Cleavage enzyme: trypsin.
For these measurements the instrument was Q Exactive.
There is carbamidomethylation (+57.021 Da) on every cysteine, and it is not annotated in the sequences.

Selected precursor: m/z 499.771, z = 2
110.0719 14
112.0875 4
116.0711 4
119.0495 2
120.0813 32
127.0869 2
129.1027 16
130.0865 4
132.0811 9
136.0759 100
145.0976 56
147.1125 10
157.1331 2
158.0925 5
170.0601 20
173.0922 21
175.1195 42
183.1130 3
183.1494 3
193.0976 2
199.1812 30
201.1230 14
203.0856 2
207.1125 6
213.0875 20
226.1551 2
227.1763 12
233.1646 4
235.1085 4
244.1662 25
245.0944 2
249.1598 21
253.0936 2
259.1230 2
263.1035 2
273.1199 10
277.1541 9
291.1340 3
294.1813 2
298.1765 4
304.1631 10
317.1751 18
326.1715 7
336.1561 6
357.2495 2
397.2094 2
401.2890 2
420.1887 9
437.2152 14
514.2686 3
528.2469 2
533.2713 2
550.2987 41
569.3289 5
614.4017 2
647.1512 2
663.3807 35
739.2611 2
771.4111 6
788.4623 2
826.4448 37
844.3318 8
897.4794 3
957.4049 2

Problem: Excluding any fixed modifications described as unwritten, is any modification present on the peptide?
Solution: No, none.

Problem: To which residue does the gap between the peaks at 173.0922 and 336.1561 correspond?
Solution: Observed difference: 163.0639. Matching residue: tyrosine (Y). Residue mass: 163.0633.

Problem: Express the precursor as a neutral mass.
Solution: Subtract 1.00728 from the m/z and multiply the result by 2: 997.527 Da.

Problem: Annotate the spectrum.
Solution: 175.1195 y1 | 437.2152 y3 | 550.2987 y4 | 663.3807 y5 | 826.4448 y6 | 897.4794 y7 | 173.0922 b2 | 336.1561 b3 | 158.0925 y1-NH3 | 273.1199 y2-NH3 | 420.1887 y3-NH3 | 533.2713 y4-NH3 | 145.0976 a2 | 199.1812 internal LL-CO | 207.1125 internal AY-CO | 227.1763 internal LL | 235.1085 internal AY | 249.1598 internal YL-CO | 263.1035 internal FD | 277.1541 internal YL | 112.0875 immonium R-NH3 | 120.0813 immonium F | 136.0759 immonium Y

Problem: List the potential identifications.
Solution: TAYLLFDR
Confidence in the match: 99%
Close rivals: -

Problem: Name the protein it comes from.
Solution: Urocanate reductase (TPE_2237, S6A4S0, Treponema pedis), residues 423 to 430.

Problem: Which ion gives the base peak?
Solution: The annotation at m/z 136.0759 is immonium Y, which stands for the immonium ion of tyrosine.

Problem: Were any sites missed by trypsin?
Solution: None.

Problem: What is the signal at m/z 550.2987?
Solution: Peak at m/z 550.2987, assigned y4: the last 4 residues (LFDR), charge 1+.